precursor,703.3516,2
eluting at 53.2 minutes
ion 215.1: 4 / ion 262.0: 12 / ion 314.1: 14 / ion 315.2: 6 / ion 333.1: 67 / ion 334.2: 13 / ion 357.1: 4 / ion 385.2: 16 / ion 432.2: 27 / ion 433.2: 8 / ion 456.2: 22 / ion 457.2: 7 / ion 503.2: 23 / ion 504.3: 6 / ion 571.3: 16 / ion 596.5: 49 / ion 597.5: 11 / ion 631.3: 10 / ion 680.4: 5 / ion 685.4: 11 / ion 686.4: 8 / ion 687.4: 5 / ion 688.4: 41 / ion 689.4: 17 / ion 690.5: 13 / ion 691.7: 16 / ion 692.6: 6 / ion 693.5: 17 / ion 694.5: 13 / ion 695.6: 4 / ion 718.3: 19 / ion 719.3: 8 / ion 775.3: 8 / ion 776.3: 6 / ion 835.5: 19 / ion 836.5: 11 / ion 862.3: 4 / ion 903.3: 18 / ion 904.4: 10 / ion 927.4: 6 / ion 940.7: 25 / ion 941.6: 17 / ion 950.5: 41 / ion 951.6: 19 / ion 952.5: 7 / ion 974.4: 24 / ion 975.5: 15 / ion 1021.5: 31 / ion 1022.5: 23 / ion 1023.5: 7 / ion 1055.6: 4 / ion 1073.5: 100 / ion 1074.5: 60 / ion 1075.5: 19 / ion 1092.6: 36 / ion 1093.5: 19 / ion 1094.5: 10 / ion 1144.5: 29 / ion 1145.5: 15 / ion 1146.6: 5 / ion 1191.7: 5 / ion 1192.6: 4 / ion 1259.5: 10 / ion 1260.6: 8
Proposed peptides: {"DVVAADFGQAVADK": 0.99}
Mods: none
Monoisotopic mass: 1404.6885 Da
Bonds covered: 12 of 13
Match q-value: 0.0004
Order taken from the database: D1-V2
Fragment matches:
ion 215.1: 4 = b2 / ion 262.0: 12 = y2 / ion 314.1: 14 = b3 / ion 315.2: 6 = unknown / ion 333.1: 67 = y3 / ion 334.2: 13 = unknown / ion 357.1: 4 = a4 / ion 385.2: 16 = b4 / ion 432.2: 27 = y4 / ion 433.2: 8 = y4 M+1 / ion 456.2: 22 = b5 / ion 457.2: 7 = b5 M+1 / ion 503.2: 23 = y5 / ion 504.3: 6 = y5 M+1 / ion 571.3: 16 = b6 / ion 596.5: 49 = y12^2 / ion 597.5: 11 = unknown / ion 631.3: 10 = y6 / ion 680.4: 5 = unknown / ion 685.4: 11 = unknown / ion 686.4: 8 = unknown / ion 687.4: 5 = unknown / ion 688.4: 41 = y7 / ion 689.4: 17 = y7 M+1 / ion 690.5: 13 = unknown / ion 691.7: 16 = unknown / ion 692.6: 6 = unknown / ion 693.5: 17 = unknown / ion 694.5: 13 = unknown / ion 695.6: 4 = unknown / ion 718.3: 19 = b7 / ion 719.3: 8 = b7 M+1 / ion 775.3: 8 = b8 / ion 776.3: 6 = unknown / ion 835.5: 19 = y8 / ion 836.5: 11 = y8 M+1 / ion 862.3: 4 = unknown / ion 903.3: 18 = b9 / ion 904.4: 10 = b9 M+1 / ion 927.4: 6 = unknown / ion 940.7: 25 = unknown / ion 941.6: 17 = unknown / ion 950.5: 41 = y9 / ion 951.6: 19 = y9 M+1 / ion 952.5: 7 = unknown / ion 974.4: 24 = b10 / ion 975.5: 15 = b10 M+1 / ion 1021.5: 31 = y10 / ion 1022.5: 23 = y10 M+1 / ion 1023.5: 7 = unknown / ion 1055.6: 4 = b11-H2O / ion 1073.5: 100 = b11 / ion 1074.5: 60 = b11 M+1 / ion 1075.5: 19 = unknown / ion 1092.6: 36 = y11 / ion 1093.5: 19 = y11 M+1 / ion 1094.5: 10 = unknown / ion 1144.5: 29 = b12 / ion 1145.5: 15 = b12 M+1 / ion 1146.6: 5 = unknown / ion 1191.7: 5 = y12 / ion 1192.6: 4 = y12 M+1 / ion 1259.5: 10 = b13 / ion 1260.6: 8 = b13 M+1

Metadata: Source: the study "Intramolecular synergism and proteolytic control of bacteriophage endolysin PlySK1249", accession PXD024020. Species in the dataset: Streptococcus agalactiae FSL S3-026 and Streptococcus dysgalactiae subsp. equisimilis SK1249. The peptides result from digestion with trypsin. The fragment scans are low resolution (about ±0.5 m/z).